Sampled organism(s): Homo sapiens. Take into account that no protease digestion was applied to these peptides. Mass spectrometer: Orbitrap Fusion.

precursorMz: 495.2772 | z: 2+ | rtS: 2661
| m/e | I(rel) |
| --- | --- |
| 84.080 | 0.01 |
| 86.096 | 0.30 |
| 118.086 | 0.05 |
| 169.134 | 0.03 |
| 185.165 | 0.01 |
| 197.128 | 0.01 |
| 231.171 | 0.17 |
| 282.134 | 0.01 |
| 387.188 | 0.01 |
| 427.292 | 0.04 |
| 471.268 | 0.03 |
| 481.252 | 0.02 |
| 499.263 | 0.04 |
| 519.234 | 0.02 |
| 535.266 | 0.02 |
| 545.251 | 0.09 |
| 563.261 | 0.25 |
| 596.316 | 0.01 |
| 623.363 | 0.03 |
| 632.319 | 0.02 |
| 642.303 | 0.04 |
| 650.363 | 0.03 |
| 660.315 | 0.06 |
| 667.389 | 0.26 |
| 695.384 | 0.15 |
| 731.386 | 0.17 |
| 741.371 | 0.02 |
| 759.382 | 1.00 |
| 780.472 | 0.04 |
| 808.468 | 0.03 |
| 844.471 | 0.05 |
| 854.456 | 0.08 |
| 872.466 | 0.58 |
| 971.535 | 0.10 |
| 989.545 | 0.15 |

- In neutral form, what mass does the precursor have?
  Evaluating 2 × (m/z − 1.00728) gives 988.540 Da.

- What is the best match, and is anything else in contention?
  RM[Oxidation]TGTPVLV - 0.99

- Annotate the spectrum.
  [(118.09, "y1"), (231.17, "y2"), (427.29, "y4"), (563.26, "b5"), (282.13, "b5²⁺"), (660.32, "b6"), (759.38, "b7"), (872.47, "b8"), (499.26, "b5-CH4SO"), (545.25, "b5-H2O"), (596.32, "b6-CH4SO"), (642.30, "b6-H2O"), (695.38, "b7-CH4SO"), (741.37, "b7-H2O"), (808.47, "b8-CH4SO"), (854.46, "b8-H2O"), (535.27, "a5"), (632.32, "a6"), (731.39, "a7"), (844.47, "a8"), (989.55, "prec"), (169.13, "PV-CO internal"), (197.13, "PV internal"), (86.10, "L/I immonium")]